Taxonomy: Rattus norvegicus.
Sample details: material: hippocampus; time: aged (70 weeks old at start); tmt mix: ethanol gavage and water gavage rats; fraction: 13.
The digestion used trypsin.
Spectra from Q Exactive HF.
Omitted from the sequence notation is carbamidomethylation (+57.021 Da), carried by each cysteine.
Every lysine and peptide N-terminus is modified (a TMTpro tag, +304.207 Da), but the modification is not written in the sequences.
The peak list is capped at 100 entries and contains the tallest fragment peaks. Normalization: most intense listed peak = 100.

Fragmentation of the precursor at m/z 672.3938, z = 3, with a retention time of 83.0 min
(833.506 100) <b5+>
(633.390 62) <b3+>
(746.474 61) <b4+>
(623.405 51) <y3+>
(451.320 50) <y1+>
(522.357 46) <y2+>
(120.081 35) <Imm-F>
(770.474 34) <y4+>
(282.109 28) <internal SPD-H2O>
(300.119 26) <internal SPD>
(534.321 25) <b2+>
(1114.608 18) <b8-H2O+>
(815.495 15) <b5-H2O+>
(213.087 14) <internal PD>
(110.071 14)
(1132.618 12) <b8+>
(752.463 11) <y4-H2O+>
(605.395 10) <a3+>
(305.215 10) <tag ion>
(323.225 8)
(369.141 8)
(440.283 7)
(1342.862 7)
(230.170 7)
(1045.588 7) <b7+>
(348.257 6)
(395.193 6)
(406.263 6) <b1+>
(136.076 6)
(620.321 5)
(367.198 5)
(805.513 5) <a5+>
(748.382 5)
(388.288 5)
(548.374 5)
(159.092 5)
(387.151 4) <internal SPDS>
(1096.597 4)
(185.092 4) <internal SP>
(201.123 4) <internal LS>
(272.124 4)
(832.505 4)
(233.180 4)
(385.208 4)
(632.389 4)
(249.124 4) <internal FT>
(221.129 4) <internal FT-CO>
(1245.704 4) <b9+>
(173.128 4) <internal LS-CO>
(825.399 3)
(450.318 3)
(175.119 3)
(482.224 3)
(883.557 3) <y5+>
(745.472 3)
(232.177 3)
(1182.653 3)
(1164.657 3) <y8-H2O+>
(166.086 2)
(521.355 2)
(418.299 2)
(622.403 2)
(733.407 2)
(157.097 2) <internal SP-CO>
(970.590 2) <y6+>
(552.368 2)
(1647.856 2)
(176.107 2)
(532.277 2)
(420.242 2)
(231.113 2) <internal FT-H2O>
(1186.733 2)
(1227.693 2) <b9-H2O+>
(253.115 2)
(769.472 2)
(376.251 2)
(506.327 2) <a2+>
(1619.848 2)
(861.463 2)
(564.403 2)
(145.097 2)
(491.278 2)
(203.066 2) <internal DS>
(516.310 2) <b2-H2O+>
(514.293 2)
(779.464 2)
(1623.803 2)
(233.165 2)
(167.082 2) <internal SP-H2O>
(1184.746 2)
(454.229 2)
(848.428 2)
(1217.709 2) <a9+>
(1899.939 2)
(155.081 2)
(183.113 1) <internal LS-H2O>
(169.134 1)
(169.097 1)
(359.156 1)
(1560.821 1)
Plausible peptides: {"TQVLSPDSLFTAK": 0.99}
PTMs: only the fixed ones | Theoretical neutral mass: 2014.1596 Da | Precursor mass error: -0.0 ppm | Backbone bonds with an ion: 11 of 12 | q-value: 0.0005